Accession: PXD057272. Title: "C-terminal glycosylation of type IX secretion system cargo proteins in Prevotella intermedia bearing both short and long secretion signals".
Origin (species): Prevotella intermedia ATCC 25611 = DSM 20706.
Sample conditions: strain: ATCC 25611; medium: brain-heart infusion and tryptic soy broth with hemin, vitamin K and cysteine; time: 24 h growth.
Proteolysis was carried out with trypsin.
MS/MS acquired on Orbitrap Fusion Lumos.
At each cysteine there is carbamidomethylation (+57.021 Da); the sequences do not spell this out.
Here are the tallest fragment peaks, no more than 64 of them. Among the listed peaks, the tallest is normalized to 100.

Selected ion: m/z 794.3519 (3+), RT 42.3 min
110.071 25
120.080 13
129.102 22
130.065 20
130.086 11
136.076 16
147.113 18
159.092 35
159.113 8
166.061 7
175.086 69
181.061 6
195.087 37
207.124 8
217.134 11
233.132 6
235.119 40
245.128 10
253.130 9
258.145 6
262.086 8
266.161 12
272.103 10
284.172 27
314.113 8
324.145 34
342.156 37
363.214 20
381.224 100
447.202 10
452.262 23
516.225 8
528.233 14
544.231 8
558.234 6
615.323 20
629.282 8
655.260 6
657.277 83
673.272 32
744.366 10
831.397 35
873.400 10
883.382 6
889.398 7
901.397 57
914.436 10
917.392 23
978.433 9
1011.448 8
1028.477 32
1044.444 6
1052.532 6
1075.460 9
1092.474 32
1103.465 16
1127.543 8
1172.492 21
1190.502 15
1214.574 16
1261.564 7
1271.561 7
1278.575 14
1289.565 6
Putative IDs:
1. HGFWEPFW(ox)SVNM(ox)SEYAPHK [tentative]
2. HGFW(ox)EPFWSVNM(ox)SEYAPHK [doubtful]
These differ only in where the modification sits.
Observed mass: 2380.034 Da
Ions assigned (best match):
mz,ion
147.113,y1
284.172,y2
381.224,y3
452.262,y4
615.323,y5
744.366,y6
831.397,y7
978.433,y8
1092.474,y9
1278.575,y11
195.087,b2
342.156,b3
528.233,b4
657.277,b5
901.397,b7
1103.465,b8
1190.502,b9
1289.565,b10
129.102,y1-H2O
130.086,y1-NH3
266.161,y2-H2O
363.214,y3-H2O
914.436,y8-CH4SO
1028.477,y9-CH4SO
1127.543,y10-CH4SO
1214.574,y11-CH4SO
1011.448,y16-H2O^2
324.145,b3-H2O
883.382,b7-H2O
1172.492,b9-H2O
1271.561,b10-H2O
629.282,a5
873.400,a7
207.124,int. PH-CO
217.134,int. PF-CO
235.119,int. PH
245.128,int. PF
262.086,int. NM(ox)
447.202,int. PFW(ox)
110.071,imm H
120.080,imm F
136.076,imm Y
159.092,imm W